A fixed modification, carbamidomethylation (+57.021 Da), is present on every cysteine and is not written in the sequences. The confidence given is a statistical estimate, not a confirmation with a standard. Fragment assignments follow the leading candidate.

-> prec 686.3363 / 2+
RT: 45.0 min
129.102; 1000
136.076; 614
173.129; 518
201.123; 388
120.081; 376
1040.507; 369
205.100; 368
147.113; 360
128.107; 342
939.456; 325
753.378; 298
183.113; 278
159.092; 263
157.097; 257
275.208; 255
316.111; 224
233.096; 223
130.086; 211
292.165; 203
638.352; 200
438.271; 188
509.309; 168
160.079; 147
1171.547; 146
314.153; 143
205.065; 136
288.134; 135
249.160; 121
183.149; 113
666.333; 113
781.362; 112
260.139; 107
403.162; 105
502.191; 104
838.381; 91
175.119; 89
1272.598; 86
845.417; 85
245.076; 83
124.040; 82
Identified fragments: 129.102 (y1-H2O); 130.086 (y1-NH3); 136.076 (Imm-Y); 147.113 (y1); 159.092 (Imm-W); 173.129 (a2); 183.113 (b2-H2O); 201.123 (b2); 205.100 (int. TM-CO); 233.096 (int. TM); 245.076 (int. DE); 260.139 (int. TW-CO); 275.208 (y2); 288.134 (int. TW); 292.165 (int. YK); 314.153 (b3-H2O); 316.111 (int. DEA); 403.162 (int. TWD); 438.271 (y3); 502.191 (int. WDEA); 509.309 (y4); 638.352 (y5); 753.378 (y6); 939.456 (y7); 1040.507 (y8); 1171.547 (y9); 1272.598 (y10)
Peptide call: VTMTWDEAYKK
Reliability: 99%
PTMs: none | Elemental formula: C62H94N14O19S | Share of listed intensity explained: 78% | Cleavages seen: 10 of 10 | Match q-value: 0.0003 | Source protein: Malate dehydrogenase (TDE_2446, Q73JN6) | Position in protein: 436-446 | Taxon: Treponema denticola | Observed mass: 1370.658 Da | Stretches of unproven order: none

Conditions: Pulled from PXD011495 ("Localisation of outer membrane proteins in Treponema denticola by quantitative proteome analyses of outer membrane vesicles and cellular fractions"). Sample origin: Treponema denticola ATCC 35405. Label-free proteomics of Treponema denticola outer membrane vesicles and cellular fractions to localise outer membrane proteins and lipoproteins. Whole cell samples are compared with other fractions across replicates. Sample details: strain: ATCC 35405. The enzyme used for digestion was trypsin. Spectra were acquired on Q Exactive.